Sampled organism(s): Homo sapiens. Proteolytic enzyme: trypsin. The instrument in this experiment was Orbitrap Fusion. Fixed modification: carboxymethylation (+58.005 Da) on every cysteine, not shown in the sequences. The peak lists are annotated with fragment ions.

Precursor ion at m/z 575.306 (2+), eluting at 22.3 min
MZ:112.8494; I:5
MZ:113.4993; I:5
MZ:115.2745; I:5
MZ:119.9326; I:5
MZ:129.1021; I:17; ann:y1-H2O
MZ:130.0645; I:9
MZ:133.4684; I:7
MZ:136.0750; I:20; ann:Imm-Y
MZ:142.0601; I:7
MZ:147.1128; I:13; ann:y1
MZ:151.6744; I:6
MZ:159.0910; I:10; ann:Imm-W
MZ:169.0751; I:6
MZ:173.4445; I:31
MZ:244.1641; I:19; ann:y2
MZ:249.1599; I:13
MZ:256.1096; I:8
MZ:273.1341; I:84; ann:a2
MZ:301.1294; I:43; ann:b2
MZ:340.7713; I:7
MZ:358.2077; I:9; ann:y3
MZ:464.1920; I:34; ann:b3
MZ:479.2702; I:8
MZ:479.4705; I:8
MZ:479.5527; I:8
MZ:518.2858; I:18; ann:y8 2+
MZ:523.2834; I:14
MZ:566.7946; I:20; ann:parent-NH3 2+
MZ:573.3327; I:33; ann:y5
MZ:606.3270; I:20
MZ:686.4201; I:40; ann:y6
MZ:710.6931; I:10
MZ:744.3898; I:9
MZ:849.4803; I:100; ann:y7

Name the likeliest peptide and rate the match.
NWYISKNPK 99%

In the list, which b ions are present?
b2 and b3.

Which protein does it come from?
Collagen alpha-1(I) chain (COL1A1, P02452), residues 1311 to 1319.

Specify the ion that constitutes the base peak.
m/z 849.4803 corresponds to y7, i.e. the last 7 residues (YISKNPK), charge 1+.